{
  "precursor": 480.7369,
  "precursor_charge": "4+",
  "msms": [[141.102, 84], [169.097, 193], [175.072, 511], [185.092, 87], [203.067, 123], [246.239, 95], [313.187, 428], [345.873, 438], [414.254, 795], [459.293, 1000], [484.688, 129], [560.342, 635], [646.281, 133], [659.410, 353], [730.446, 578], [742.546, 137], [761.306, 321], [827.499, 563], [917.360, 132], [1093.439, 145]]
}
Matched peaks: y4 459.293, y5 560.342, y6 659.410, y7 730.446, y8 827.499, y8²⁺ 414.254, b2 203.067, b6 646.281, b7 761.306, b11 1093.439, b9-H2O 917.360, a2 175.072, int. AP-CO 141.102, int. AP 169.097, int. PS 185.092, int. PSK 313.187
Plausible peptides:
1) DSGRETDSSSAPAVTPSKK, probability 90%
Molecular formula: C77H130N24O33; Precursor error: -2.5 ppm; Bond coverage: 8 of 18; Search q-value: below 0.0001; Taxon: Mus musculus; Precursor neutral mass: 1918.918 Da

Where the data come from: No digest: the peptides were measured without adding a protease. The peptides were measured on Q Exactive.